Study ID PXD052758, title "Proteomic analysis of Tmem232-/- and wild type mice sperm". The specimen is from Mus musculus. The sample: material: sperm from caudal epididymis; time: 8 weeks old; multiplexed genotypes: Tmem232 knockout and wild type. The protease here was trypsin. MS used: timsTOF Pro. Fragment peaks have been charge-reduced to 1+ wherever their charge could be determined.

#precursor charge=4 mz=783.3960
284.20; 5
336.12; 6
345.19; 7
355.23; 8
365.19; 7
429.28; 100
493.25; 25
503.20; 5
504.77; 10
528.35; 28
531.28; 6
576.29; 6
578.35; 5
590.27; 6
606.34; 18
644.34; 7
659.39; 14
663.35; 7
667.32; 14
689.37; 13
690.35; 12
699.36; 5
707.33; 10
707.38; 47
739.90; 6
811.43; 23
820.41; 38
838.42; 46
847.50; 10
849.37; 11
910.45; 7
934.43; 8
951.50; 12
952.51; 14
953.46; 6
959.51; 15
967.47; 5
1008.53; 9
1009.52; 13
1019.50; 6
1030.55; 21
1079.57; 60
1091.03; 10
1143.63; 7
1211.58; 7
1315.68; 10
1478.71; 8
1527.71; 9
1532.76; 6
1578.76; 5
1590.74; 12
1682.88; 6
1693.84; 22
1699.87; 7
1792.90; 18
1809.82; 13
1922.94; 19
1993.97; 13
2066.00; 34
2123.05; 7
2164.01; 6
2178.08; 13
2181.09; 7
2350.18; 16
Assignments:
429.28 y4
528.35 y5 +V
659.39 y6 +M
959.51 y8 +NW
1030.55 y9 +A
1143.63 y10 +L
1315.68 y12 +GD
1693.84 y15 +SQY
1792.90 y16 +V
2123.05 y19 +AMQ
365.19 b4
493.25 b5 +Q
606.34 b6 +L
707.38 b7 +T
838.42 b8 +M
951.50 b9 +L
1008.53 b10 +G
504.77 b10++
1079.57 b11 +A
689.37 b7-H2O
690.35 b7-NH3
345.19 b7-H2O++
820.41 b8-H2O
531.28 b11-H2O++
355.23 int LQL
ID: GGHLQLTMLGAMQVSQYGDLANWMVPGKK, 99%
Modified residues: none; Monoisotopic mass: 3129.5562 Da; Precursor error: -0.4 ppm; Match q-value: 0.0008; Residues the ladder does not order: G1-L4, M12-Q13, S15-Y17, G18-D19, N22-W23, P26-K29